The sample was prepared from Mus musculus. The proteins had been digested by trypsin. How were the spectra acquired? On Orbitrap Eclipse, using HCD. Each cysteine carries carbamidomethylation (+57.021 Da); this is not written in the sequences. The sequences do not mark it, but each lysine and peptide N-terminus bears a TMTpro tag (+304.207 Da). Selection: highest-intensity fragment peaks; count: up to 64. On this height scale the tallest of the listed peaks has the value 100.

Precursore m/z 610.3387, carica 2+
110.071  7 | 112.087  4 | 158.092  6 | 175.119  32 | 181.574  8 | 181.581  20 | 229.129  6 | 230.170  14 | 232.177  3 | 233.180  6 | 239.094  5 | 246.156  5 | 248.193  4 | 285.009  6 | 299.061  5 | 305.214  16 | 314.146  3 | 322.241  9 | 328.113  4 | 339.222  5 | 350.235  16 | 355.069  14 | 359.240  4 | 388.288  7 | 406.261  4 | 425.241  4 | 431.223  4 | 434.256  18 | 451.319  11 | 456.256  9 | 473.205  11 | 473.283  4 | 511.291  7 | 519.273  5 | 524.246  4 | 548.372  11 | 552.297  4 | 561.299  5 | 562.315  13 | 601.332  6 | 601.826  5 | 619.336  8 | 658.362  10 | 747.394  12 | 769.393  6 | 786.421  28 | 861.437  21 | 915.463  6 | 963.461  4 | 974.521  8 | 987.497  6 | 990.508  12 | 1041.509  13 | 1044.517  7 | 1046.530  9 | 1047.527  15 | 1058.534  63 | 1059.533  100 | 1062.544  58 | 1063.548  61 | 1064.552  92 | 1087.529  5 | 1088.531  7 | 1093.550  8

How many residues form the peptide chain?
8 amino acid residues.

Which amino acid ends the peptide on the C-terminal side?
Arginine, R.

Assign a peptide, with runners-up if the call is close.
EQGQNLAR
Match confidence: 99%

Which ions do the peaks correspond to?
112.087 = imm. R-NH3, 158.092 = y1-NH3, 175.119 = y1, 229.129 = y2-NH3, 246.156 = y2, 305.214 = tag ion, 314.146 = int(QGQ), 359.240 = y3, 406.261 = a1, 434.256 = b1, 456.256 = y4-NH3, 473.283 = y4, 562.315 = b2, 601.826 = p-NH3++, 619.336 = b3, 658.362 = y6, 747.394 = b4, 769.393 = y7-NH3, 786.421 = y7, 861.437 = b5, 974.521 = b6

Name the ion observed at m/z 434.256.
The peak at m/z 434.256 is the ion b1, which here means the first residue (E), charge 1+.

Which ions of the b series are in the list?
b1, b2, b3, b4, b5 and b6.

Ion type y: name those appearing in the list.
y1, y2, y3, y4, y6 and y7.